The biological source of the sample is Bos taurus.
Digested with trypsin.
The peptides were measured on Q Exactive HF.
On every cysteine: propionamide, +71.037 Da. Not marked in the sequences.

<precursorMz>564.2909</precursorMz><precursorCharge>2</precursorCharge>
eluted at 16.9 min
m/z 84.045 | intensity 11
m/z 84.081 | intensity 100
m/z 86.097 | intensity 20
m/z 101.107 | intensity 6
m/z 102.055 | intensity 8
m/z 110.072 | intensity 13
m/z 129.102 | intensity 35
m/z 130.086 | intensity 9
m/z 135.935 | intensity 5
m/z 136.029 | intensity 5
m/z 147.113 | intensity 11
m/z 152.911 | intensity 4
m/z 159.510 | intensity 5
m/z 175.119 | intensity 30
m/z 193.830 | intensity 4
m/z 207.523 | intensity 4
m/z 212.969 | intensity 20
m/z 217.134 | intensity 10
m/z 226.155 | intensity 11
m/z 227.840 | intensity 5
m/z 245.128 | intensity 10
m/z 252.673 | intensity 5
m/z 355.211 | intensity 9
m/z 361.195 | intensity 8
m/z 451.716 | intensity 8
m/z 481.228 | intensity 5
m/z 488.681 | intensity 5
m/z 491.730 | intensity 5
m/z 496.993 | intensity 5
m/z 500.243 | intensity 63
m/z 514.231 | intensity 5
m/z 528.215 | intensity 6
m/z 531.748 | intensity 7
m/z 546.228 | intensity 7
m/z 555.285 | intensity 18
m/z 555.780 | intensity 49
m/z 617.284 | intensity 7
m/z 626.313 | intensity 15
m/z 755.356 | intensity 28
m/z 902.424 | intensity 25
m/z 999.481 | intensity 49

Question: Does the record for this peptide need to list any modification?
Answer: None.

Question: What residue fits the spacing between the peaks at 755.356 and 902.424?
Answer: The distance between the peaks is 147.068, which fits the residue mass of phenylalanine (F), 147.068.

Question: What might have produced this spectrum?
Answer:
#1 KPFEQHWR [99%]

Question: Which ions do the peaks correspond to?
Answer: {"y1": 175.119, "y2": 361.195, "y4": 626.313, "y5": 755.356, "y6": 902.424, "y6^2": 451.716, "y7": 999.481, "y7^2": 500.243, "b2": 226.155, "y3-17": 481.228, "y7-17^2": 491.730, "b3-18": 355.211, "a1": 101.107, "parent-18^2": 555.285, "parent-17^2": 555.780, "internal-PF-28": 217.134, "internal-PF": 245.128, "immonium E-18": 84.045, "immonium K-17": 84.081, "immonium E": 102.055, "immonium H": 110.072}

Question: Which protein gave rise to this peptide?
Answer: Succinate dehydrogenase [ubiquinone] flavoprotein subunit, mitochondrial (SDHA, P31039), residues 617 to 624 (not unique: other genes encoding it, 1).